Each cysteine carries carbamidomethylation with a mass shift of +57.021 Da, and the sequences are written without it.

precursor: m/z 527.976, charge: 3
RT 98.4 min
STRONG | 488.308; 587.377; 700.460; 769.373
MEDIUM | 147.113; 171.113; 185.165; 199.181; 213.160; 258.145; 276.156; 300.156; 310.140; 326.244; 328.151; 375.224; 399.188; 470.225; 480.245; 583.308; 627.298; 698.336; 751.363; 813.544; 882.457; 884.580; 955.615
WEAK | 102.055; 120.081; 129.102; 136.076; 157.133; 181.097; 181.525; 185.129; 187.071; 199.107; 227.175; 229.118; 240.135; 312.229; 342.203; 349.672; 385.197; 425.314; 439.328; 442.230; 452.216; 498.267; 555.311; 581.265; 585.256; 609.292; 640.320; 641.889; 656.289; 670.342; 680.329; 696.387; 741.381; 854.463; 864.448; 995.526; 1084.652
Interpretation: LGEPTEAALLVLVEK
Reliability: confident
PTMs: none
Bonds covered: 12 of 14
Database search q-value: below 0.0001
Neutral mass: 1580.906 Da
Residues the ladder does not order: L1-G2, P4-T5
Fragment matches:
147.11	y1 +K
276.16	y2 +E
375.22	y3 +V
488.31	y4 +L
587.38	y5 +V
700.46	y6 +L
813.54	y7 +L
884.58	y8 +A
955.62	y9 +A
1084.65	y10 +E
641.89	y12++ +PT
171.11	b2 +LG
300.16	b3 +E
627.30	b6 +PTE
698.34	b7 +A
769.37	b8 +A
882.46	b9 +L
129.10	y1-H2O
258.15	y2-H2O
480.25	b5-H2O
609.29	b6-H2O
680.33	b7-H2O
751.36	b8-H2O
864.45	b9-H2O
670.34	a7
741.38	a8
854.46	a9
157.13	int. AL-CO
181.10	int. PT-H2O
185.13	int. AL
185.17	int. LV-CO
187.07	int. GE
199.11	int. PT
199.18	int. LL-CO
213.16	int. LV
227.18	int. LL
229.12	int. VE
310.14	int. EPT-H2O
312.23	int. VLV
326.24	int. LLV
328.15	int. EPT
342.20	int. LVE
399.19	int. PTEA
425.31	int. LVLV
439.33	int. LLVL
470.23	int. PTEAA
583.31	int. PTEAAL
102.06	immonium E

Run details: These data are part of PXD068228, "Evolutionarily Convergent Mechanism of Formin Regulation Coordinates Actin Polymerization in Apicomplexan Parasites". Sample origin: Toxoplasma gondii ME49. Experimental condition: strain: ME49; extract: in-gel tryptic digest. Proteolytic enzyme: trypsin. Measured on Orbitrap Eclipse.